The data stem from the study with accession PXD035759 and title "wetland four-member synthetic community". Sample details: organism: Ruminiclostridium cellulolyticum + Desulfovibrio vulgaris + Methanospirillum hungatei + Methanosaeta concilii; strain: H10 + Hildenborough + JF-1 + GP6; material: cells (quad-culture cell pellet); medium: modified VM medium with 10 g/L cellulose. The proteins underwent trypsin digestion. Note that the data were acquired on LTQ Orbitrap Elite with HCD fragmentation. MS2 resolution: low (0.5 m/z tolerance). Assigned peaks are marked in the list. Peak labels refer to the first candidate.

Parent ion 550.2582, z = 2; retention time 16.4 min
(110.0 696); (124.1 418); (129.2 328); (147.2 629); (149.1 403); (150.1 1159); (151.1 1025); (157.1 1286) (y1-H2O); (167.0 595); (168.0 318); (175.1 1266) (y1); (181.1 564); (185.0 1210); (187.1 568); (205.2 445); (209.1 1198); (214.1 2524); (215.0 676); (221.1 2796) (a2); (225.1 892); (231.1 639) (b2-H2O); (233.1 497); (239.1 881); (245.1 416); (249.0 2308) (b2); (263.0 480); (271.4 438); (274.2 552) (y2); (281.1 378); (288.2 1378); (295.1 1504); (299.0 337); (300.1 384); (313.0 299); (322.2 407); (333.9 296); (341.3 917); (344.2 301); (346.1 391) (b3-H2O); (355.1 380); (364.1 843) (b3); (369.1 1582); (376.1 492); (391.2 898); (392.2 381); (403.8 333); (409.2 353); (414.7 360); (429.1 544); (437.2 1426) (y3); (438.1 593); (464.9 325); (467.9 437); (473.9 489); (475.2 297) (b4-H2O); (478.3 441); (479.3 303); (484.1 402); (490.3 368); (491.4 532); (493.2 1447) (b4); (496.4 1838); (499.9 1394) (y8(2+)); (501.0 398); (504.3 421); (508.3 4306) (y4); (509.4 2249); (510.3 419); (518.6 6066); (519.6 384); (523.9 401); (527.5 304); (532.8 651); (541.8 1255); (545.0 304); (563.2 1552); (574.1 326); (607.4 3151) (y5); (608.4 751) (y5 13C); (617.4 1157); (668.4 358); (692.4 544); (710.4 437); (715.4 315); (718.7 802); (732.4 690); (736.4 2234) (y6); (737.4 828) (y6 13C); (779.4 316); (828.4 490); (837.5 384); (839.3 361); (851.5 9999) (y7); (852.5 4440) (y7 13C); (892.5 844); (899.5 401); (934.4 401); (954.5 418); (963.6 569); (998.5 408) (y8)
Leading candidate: TM(ox)DEVAYVR
Reliability: high
Modified residues: oxidation on M2; Precursor mass error: +0.3 ppm; Share of listed intensity explained: 42%; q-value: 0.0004; From protein: Transcriptional repressor NrdR (nrdR, B8I3X2); Protein's organism: Ruminiclostridium cellulolyticum; Measured neutral mass: 1098.502 Da; Residues the ladder does not order: none